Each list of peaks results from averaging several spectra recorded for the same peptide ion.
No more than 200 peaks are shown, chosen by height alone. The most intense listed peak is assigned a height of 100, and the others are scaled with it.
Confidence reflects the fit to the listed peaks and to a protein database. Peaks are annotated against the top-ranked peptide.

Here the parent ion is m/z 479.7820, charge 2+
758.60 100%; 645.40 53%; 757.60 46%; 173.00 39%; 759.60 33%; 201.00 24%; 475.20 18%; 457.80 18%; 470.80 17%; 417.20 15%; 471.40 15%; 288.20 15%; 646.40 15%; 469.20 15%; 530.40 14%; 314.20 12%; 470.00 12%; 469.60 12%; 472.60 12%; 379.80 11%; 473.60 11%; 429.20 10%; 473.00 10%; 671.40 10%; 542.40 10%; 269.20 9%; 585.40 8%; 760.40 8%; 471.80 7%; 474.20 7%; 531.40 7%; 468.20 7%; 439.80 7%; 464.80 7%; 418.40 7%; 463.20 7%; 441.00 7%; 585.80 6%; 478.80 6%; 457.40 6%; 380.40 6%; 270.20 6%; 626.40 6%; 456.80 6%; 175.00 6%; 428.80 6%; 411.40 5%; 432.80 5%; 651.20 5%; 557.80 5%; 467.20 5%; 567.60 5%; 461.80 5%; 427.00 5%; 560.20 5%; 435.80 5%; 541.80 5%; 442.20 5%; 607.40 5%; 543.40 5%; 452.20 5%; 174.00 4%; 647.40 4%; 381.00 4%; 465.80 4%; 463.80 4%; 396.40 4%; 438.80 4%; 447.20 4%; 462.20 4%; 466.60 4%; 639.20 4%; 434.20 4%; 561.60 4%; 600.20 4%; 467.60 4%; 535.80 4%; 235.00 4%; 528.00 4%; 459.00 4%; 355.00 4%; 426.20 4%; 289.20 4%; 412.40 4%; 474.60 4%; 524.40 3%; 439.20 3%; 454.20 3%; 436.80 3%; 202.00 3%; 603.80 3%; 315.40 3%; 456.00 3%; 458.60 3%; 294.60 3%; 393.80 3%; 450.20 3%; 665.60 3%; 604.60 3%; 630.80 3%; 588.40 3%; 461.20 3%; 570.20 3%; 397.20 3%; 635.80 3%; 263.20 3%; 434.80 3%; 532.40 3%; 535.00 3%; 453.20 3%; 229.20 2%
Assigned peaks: y2 +LR = 288.20; y3 +E = 417.20; y4 +L = 530.40; y5 +D = 645.40; y6 +L = 758.60; y6++ = 379.80; b2 +SL = 201.00; b3 +L = 314.20; b4 +D = 429.20; b5 +L = 542.40; b6 +E = 671.40; a2 = 173.00; parent-H2O++ = 470.80; b5 M+1 = 543.40; y5 M+1 = 646.40; y6 M+1 = 759.60
Hits:
#1 SLLDLELR, very strong
Modified residues: none
Chemical formula: C42H75N11O14
Theoretical neutral mass: 957.5495 Da
Intensity explained: 41%

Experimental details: The material is from Danio rerio. Fragmentation was carried out by CID. Low-resolution MS/MS; allow 0.5 m/z on fragment masses.